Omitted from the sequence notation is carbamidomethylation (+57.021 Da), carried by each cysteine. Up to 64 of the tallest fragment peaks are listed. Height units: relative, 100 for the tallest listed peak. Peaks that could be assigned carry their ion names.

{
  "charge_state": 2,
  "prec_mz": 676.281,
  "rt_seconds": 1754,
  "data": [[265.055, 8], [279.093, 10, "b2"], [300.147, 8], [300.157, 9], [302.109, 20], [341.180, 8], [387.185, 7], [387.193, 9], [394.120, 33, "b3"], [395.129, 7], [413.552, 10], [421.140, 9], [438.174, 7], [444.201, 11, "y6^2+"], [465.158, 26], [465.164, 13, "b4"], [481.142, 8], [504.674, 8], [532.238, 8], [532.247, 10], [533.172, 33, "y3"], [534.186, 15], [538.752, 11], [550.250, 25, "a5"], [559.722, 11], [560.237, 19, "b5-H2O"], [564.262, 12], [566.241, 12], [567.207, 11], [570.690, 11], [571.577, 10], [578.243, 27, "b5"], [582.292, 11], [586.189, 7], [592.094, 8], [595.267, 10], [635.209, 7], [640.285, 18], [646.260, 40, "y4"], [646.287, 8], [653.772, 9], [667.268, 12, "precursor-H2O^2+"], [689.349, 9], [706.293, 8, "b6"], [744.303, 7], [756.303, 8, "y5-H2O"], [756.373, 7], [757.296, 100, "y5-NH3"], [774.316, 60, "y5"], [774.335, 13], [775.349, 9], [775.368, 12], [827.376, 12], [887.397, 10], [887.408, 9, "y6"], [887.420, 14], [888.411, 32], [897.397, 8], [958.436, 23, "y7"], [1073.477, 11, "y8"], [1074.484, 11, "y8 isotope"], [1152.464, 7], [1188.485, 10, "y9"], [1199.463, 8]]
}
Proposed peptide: YDDAIQLY[+79.9663]DR
Probability: 99%
Modified residues: phosphorylation on Y8 | Calculated monoisotopic mass: 1350.5493 Da | Bonds covered: 7 of 9 | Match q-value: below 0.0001 | Neutral mass: 1350.547 Da

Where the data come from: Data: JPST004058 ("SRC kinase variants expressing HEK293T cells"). Organism: Homo sapiens. Conditions of this sample: strain: HEK293T; material: cell lysate; extract: TiO2 phosphopeptide enrichment. Enzyme: trypsin.